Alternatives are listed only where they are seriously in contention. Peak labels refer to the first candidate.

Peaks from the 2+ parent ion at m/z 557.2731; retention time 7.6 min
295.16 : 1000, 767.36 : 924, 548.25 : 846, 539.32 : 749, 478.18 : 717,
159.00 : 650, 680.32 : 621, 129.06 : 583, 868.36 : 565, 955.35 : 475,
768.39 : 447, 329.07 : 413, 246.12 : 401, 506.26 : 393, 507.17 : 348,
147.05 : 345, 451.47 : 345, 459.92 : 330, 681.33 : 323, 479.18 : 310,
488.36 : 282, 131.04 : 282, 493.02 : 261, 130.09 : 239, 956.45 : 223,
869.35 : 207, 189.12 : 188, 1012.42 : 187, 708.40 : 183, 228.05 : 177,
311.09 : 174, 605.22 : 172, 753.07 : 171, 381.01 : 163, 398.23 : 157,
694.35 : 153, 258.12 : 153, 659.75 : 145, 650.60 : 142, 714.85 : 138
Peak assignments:
147.05  y_1
506.26  y_5
680.32  y_7
767.36  y_8
868.36  y_9
955.35  y_10
478.18  y_10^2
1012.42  y_11
159.00  b_2
246.12  b_3
129.06  y_1-H2O
258.12  y_2-NH3
228.05  b_3-H2O
329.07  b_4-H2O
131.04  a_2
548.25  parent-H2O^2
681.33  y_7 M+1
768.39  y_8 M+1
869.35  y_9 M+1
956.45  y_10 M+1
Candidate peptides:
* TGSTSSSSSGKK (0.99)
Calculated mass: 1112.5309 Da
Error: +0.6 ppm

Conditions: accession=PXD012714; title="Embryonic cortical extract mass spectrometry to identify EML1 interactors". Species sampled: Mus musculus. The sample: strain: Swiss; material: embryonic cerebral cortex lysate; time: embryonic day 13.5; extract: Strep-Tactin pull-down, on-bead tryptic digest. The sample was digested using trypsin. The peptide ions were fragmented by HCD; the mass spectrometer was Orbitrap Fusion. Fragment m/z values are accurate only to about 0.5.